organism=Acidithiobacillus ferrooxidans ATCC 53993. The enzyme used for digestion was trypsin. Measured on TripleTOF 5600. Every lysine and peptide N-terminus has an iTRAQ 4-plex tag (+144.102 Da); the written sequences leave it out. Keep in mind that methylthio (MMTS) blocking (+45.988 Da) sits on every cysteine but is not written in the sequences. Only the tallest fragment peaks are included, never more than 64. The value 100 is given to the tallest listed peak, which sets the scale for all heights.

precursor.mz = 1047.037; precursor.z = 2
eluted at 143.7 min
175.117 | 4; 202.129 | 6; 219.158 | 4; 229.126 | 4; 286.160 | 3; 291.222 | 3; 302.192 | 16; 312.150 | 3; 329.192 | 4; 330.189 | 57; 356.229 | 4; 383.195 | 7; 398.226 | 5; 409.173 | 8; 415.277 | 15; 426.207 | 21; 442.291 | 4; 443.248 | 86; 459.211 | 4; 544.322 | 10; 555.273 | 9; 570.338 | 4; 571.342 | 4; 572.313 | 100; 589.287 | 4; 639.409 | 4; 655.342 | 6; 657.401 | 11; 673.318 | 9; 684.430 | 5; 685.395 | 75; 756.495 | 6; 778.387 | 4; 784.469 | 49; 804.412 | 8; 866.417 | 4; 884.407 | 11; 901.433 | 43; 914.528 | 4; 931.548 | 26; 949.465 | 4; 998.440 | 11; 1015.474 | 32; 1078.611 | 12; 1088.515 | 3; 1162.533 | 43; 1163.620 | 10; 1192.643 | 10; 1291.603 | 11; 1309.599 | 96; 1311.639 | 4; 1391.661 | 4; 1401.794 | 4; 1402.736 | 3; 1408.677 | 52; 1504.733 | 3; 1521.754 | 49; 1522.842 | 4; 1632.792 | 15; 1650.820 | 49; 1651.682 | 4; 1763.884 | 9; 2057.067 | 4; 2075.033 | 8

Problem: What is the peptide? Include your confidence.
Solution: GQIELVFFNPMTEPGNR (99%)

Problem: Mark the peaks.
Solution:
  175.117 y1 +R
  673.318 y6
  901.433 y8 +PM
  1015.474 y9 +N
  1162.533 y10 +F
  1309.599 y11 +F
  1408.677 y12 +V
  1521.754 y13 +L
  1763.884 y15 +IE
  202.129 b1 +G
  330.189 b2 +Q
  572.313 b4 +IE
  685.395 b5 +L
  784.469 b6 +V
  931.548 b7 +F
  1078.611 b8 +F
  1192.643 b9 +N
  1650.820 b13
  426.207 y4-17
  884.407 y8-17
  998.440 y9-17
  1291.603 y11-18
  1391.661 y12-17
  914.528 b7-17
  1402.736 b11-18
  1504.733 b12-17
  1632.792 b13-18
  302.192 a2
  415.277 a3
  544.322 a4
  657.401 a5